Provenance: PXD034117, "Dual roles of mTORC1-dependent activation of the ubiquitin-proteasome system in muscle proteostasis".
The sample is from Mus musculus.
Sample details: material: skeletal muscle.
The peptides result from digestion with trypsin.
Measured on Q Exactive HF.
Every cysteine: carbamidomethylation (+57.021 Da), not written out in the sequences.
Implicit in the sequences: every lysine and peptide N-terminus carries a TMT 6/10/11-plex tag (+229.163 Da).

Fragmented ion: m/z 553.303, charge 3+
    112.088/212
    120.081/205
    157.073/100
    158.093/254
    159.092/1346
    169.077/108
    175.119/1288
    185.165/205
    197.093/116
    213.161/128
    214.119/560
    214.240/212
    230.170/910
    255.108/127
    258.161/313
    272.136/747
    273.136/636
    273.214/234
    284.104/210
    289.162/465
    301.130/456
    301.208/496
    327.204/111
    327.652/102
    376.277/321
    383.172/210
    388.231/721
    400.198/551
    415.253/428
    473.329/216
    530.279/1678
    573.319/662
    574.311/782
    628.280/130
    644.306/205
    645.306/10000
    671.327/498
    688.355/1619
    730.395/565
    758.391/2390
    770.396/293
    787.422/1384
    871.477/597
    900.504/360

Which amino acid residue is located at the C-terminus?
R, arginine.

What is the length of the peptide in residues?
Residue count: 12.

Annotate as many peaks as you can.
y1 = 175.119, y2 = 289.162, y3 = 388.231, y4 = 574.311, y5 = 688.355, y6 = 787.422, y7 = 900.504, b1 = 301.208, b2 = 415.253, b3 = 530.279, b4 = 645.306, b5 = 758.391, b6 = 871.477, y1-17 = 158.093, y2-17 = 272.136, y5-17 = 671.327, y6-17 = 770.396, b4-17 = 628.280, a1 = 273.214, a5 = 730.395, internal IV-28 = 185.165, internal IV = 213.161, internal VN = 214.119, internal NW-28 = 273.136, internal NW = 301.130, internal IVN = 327.204, internal VNW = 400.198, R-17 immonium = 112.088, W immonium = 159.092, intact tag = 230.170

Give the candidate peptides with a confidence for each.
ANDDIIVNWVNR - confident, 99%

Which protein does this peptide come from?
Plastin-3 (Pls3, Q99K51), residues 519 to 530.

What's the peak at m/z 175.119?
The signal at m/z 175.119 is annotated y1: the last residue (R), charge 1+.